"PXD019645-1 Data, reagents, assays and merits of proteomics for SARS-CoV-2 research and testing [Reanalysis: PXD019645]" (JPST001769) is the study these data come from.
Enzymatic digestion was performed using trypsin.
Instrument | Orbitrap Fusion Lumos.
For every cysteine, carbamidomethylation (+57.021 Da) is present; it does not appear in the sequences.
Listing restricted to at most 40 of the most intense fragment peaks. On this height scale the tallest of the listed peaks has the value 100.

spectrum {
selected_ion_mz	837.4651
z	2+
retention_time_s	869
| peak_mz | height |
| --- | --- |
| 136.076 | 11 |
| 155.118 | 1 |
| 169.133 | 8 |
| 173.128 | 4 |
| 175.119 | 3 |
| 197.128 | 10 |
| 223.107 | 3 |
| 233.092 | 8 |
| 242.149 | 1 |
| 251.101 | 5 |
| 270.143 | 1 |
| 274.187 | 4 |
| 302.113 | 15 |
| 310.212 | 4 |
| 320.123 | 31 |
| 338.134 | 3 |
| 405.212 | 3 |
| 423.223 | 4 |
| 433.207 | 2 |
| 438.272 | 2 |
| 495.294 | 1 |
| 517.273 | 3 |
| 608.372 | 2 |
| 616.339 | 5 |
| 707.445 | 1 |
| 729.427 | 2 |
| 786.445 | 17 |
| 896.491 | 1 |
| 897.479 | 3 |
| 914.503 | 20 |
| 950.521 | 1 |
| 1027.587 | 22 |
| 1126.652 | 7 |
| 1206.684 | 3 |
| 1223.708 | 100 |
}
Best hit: YSSIPVIQGIVNEVR
Posterior probability: 99%
Modifications: none
Formula: C75H124N20O23
Monoisotopic mass: 1672.9148 Da
Precursor error: +0.5 ppm
Explained intensity: 90%
Bond coverage: 12 of 14
Observed mass: 1672.916 Da
Peak annotations: y1 at 175.119 | y2 at 274.187 | y4 at 517.273 | y5 at 616.339 | y6 at 729.427 | y7 at 786.445 | y8 at 914.503 | y9 at 1027.587 | y10 at 1126.652 | y11 at 1223.708 | b2 at 251.101 | b3 at 338.134 | y8-H2O at 896.491 | y8-NH3 at 897.479 | y11-NH3 at 1206.684 | b2-H2O at 233.092 | b3-H2O at 320.123 | b4-H2O at 433.207 | a2 at 223.107 | internal-PV-CO at 169.133 | internal-PV at 197.128 | internal-IQ at 242.149 | internal-IPV at 310.212 | internal-PVIQ at 438.272 | internal-PVIQG at 495.294 | internal-PVIQGI at 608.372 | imm(Y) at 136.076